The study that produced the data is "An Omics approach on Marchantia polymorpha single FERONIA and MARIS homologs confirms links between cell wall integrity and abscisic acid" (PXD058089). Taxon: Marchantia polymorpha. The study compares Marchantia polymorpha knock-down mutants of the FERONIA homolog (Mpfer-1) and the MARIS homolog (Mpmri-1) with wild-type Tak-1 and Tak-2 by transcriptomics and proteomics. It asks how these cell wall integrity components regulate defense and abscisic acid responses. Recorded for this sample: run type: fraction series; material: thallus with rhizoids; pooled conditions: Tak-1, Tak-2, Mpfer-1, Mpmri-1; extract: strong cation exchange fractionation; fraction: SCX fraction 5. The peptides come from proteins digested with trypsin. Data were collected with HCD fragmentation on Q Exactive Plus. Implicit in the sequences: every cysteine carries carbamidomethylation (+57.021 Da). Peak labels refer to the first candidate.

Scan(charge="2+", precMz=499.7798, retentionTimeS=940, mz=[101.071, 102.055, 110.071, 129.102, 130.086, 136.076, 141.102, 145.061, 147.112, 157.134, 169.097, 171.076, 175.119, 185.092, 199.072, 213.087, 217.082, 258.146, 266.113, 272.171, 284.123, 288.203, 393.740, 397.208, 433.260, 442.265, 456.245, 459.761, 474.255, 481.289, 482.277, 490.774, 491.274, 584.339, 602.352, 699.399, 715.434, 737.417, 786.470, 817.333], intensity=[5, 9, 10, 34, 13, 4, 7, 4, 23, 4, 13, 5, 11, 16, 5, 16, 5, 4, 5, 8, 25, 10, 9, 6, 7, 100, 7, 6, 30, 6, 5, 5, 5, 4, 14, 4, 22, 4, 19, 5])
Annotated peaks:
- 147.11: y(1)
- 474.26: y(4)
- 602.35: y(5)
- 715.43: y(6)
- 786.47: y(7)
- 393.74: y(7)^2
- 442.27: y(8)^2
- 213.09: b(2)
- 284.12: b(3)
- 397.21: b(4)
- 129.10: y(1)-H2O
- 130.09: y(1)-NH3
- 258.15: y(2)-H2O
- 456.25: y(4)-H2O
- 584.34: y(5)-H2O
- 433.26: y(8)-H2O^2
- 266.11: b(3)-H2O
- 185.09: a(2)
- 490.77: parent-H2O^2
- 141.10: internal PA-CO
- 169.10: internal PA
- 102.06: immonium E
- 491.27: parent-H2O^2+i
Shortlist: {"DPALKPTEK": 0.99}
Elemental formula: C44H75N11O15; Calculated monoisotopic mass: 997.5444 Da; Error: +0.6 ppm; Explained intensity: 80%; Bonds covered: 6 of 8; Protein match: Lipoxygenase (AXG93_4776s1140, A0A176VTJ9); Residues: 395-403; Organism: Marchantia polymorpha